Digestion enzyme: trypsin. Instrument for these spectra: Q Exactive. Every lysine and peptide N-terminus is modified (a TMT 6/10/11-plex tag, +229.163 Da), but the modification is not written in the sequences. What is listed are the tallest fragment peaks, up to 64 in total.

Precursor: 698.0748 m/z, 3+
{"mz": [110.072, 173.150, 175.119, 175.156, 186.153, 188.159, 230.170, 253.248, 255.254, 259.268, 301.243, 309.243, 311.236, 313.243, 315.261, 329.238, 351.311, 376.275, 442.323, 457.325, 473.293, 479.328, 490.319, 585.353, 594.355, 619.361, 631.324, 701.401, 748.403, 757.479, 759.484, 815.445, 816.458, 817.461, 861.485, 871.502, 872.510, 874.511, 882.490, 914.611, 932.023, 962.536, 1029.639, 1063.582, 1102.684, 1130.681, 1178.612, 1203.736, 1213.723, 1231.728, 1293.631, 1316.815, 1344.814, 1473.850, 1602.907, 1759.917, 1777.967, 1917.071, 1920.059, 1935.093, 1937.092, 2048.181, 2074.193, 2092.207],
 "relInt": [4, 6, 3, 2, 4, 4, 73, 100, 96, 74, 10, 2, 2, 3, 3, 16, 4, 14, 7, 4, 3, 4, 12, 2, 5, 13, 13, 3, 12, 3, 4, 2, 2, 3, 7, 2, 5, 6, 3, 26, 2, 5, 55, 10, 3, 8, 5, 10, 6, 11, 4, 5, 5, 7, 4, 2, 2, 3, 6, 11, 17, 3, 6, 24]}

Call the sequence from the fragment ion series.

With a charge of 3+, the precursor at m/z 698.0748 amounts to 2091.203 Da as a neutral molecule.

y series, C-terminal residue first, counted from water plus a proton (19.018):
y1 376.275: +357.257 = K(+229.16)
y2 490.319: +114.044 = N
y3 619.361: +129.042 = E
y4 748.403: +129.042 = E
y5 861.485: +113.082 = L/I
y6 962.536: +101.051 = T
y7 1063.582: +101.046 = T
y8 1178.612: +115.030 = D
y9 1293.631: +115.019 = D
Mass difference, last y ion to MH+: 798.58 = unidentified residues

The b ladder begins at 1.007 (a proton) and is read from the N-terminus:
b1 329.238: +328.231 = V with the terminal +229.16
b2 442.323: +113.085 = L/I
b4 914.611: +472.288 = tentatively D + K(+229.16), order unknown
b5 1029.639: +115.028 = D
b6 1130.681: +101.042 = T
b7 1231.728: +101.047 = T
b8 1344.814: +113.086 = L/I
b9 1473.850: +129.036 = E
b10 1602.907: +129.057 = E
Step from the last b ion to MH+ less water: 471.29 = tentatively K(+229.16) + N, order unknown

Given the precursor mass, the b ion at 442.323 and the y ion at 1293.631 break bonds that are 357.26 apart: K(+229.16)

Match: VLKDDTTLEENK, calculated mass 2091.203 Da. The ladders do not distinguish L from I.

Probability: 99%
Identified fragments:
376.275 → y1
490.319 → y2
619.361 → y3
748.403 → y4
861.485 → y5
962.536 → y6
1063.582 → y7
1178.612 → y8
1293.631 → y9
882.490 → y11^2+
329.238 → b1
442.323 → b2
914.611 → b4
1029.639 → b5
1130.681 → b6
1231.728 → b7
1344.814 → b8
1473.850 → b9
1602.907 → b10
473.293 → y2-17
1213.723 → b7-18
301.243 → a1
1102.684 → a6
1203.736 → a7
1316.815 → a8
2092.207 → precursor
701.401 → int. LKDD
230.170 → whole tag